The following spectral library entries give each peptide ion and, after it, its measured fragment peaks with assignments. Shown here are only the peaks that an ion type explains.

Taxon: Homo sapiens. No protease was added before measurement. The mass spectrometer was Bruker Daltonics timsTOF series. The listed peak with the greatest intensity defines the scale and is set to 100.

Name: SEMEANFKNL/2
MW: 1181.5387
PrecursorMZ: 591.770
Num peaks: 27
229.116 4 y2-NH3
315.131 8 int EAN
348.119 10 b3
374.235 26 y3
446.171 8 int MEAN
459.148 5 b4-H2O
461.166 4 int EMEA
462.195 12 int EANF
475.218 6 y8-NH3 2+
504.267 10 y4-NH3
521.298 7 y4
548.206 6 b5
582.768 10 prec-H2O 2+
618.318 6 y5-NH3
635.350 29 y5
644.223 5 b6-H2O
662.246 8 b6
706.383 59 y6
792.289 11 b7-NH3
809.294 8 b7
817.412 7 y7-H2O
818.405 17 y7-NH3
835.422 76 y7
948.453 7 y8-H2O
966.464 100 y8
1033.429 4 b9-H2O
1051.431 18 b9
Est. probability: 99%

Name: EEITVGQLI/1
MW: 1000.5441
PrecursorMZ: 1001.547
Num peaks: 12
372.175 25 b3
373.241 10 y3
455.210 100 b4-H2O
473.215 41 b4
554.275 35 b5-H2O
572.282 44 b5
611.298 25 b6-H2O
613.351 16 y6-NH3
630.375 14 y6
739.344 35 b7-H2O
852.451 29 b8-H2O
870.443 25 b8
Est. probability: 99%

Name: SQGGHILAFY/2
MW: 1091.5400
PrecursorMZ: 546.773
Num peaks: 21
329.143 6 y2
338.184 2 b7-H2O 2+
435.267 4 int HILA
439.201 7 a5
447.723 2 b9-NH3 2+
467.196 16 b5
552.283 22 a6
562.264 6 b6-H2O
563.256 3 b6-NH3
580.280 31 b6
665.367 7 a7
676.342 4 b7-NH3
693.361 33 b7
736.405 20 a8
746.387 22 b8-H2O
747.375 10 b8-NH3
764.402 100 b8
877.457 12 y8
883.477 21 a9
893.461 6 b9-H2O
911.468 52 b9
Est. probability: 98%

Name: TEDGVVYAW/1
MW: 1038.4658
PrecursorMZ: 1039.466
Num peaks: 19
203.096 9 a2
272.121 16 int DGV
276.131 9 y2
334.172 9 int VYA
346.121 24 b3
371.192 14 int DGVV
403.140 26 b4
474.219 73 a5
484.198 72 b5-H2O
502.211 97 b5
538.263 73 y4
583.268 100 b6-H2O
601.282 92 b6
746.320 55 b7-H2O
764.337 52 b7
807.390 19 a8
817.374 15 b8-H2O
835.378 65 b8
1021.459 21 prec-H2O
Est. probability: 99%

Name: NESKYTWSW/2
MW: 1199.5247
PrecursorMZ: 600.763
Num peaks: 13
292.125 20 y2
459.215 12 b4
605.250 8 b5-NH3
622.277 18 b5
705.321 14 b6-H2O
723.327 24 b6
742.313 8 y5
870.407 28 y6
881.412 15 a7
891.382 22 b7-H2O
909.391 72 b7
957.440 100 y7
978.434 20 b8-H2O
Est. probability: 99%